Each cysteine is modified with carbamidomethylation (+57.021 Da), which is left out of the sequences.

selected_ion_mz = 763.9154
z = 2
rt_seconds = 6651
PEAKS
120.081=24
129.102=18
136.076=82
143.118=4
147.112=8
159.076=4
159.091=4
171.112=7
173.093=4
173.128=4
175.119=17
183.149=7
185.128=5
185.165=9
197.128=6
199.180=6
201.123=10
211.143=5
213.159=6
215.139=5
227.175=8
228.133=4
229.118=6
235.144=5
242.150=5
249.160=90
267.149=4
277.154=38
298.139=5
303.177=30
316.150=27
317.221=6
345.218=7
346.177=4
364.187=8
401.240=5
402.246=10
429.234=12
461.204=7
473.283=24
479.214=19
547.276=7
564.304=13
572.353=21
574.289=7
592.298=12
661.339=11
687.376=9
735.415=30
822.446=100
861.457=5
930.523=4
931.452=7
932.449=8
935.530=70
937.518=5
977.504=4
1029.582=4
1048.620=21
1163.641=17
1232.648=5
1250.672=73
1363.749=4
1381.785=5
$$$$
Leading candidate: YLSDLLSYVAVGAR [moderate] or YLSDILSYVAVGAR [very weak]
Annotation (first sequence):
  136.08 imm(Y)
  143.12 int(VA-CO)
  171.11 int(VA)
  173.13 int(LS-CO)
  175.12 y1
  199.18 int(LL-CO)
  201.12 int(LS)
  227.18 int(LL)
  228.13 int(AVG)
  229.12 int(DL)
  249.16 a2
  277.15 b2
  298.14 int(LSD-H2O)
  303.18 y3
  316.15 int(LSD)
  346.18 b3-H2O
  364.19 b3
  402.25 y4
  429.23 int(LSDL)
  461.20 b4-H2O
  473.28 y5
  479.21 b4
  564.30 a5
  572.35 y6
  574.29 b5-H2O
  592.30 b5
  687.38 b6-H2O
  735.42 y7
  822.45 y8
  935.53 y9
  1048.62 y10
  1163.64 y11
  1250.67 y12
  1363.75 y13

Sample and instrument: For digestion, trypsin was used.